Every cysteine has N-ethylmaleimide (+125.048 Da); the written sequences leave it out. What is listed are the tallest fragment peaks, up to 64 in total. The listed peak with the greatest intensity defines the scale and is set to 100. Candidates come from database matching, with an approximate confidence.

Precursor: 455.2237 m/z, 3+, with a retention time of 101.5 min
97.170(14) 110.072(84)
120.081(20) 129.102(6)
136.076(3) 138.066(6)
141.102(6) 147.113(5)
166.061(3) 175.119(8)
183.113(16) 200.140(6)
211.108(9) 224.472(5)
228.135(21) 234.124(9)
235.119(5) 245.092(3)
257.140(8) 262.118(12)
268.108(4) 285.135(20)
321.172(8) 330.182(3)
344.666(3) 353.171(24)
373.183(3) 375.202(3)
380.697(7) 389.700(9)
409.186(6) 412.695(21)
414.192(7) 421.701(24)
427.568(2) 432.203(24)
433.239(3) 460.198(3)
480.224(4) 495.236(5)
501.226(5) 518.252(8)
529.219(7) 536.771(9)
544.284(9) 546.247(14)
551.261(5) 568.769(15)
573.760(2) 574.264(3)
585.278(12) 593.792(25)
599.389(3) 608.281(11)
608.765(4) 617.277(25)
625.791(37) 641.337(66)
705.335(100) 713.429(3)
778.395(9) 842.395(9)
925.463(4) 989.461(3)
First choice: INFFHPGATM[Oxidation]GR
Reliability: very strong, 99%
Elemental formula: C61H90N18O16S
Monoisotopic mass: 1362.6503 Da
Precursor error: -0.7 ppm
Intensity explained: 82%
Cleavages seen: 9 of 11
Taxon: Drosophila melanogaster
Observed mass: 1362.649 Da
Order taken from the database: T9-G11
Annotation: y(1) +R = 175.119; y(4) +TM[Oxidation]G = 480.224; y(5) +A = 551.261; y(6) +G = 608.281; y(7) +P = 705.335; y(7)++ = 353.171; y(8) +H = 842.395; y(8)++ = 421.701; y(9) +F = 989.461; y(9)++ = 495.236; y(10)++ +F = 568.769; y(11)++ +N = 625.791; b(2) +IN = 228.135; b(3) +F = 375.202; y(6)-CH4SO = 544.284; y(7)-CH4SO = 641.337; y(7)-CH4SO++ = 321.172; y(8)-CH4SO = 778.395; y(8)-CH4SO++ = 389.700; y(8)-H2O++ = 412.695; y(9)-CH4SO = 925.463; y(10)-CH4SO++ = 536.771; y(11)-CH4SO++ = 593.792; y(11)-NH3++ = 617.277; b(2)-NH3 = 211.108; a(2) = 200.140; int NF-CO = 234.124; int HP = 235.119; int FH-CO = 257.140; int NF = 262.118; int FH = 285.135; int NFF = 409.186; int FFH = 432.203; int NFFH = 546.247; imm. H = 110.072; imm. F = 120.081

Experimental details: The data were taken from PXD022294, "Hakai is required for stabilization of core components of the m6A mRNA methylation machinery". The sample under study is from Drosophila melanogaster. Sample conditions: strain: S2R+; material: cells; genotype: control knockdown (lacZ dsRNA). The sample was digested using trypsin. MS/MS on Q Exactive Plus, fragmentation by HCD.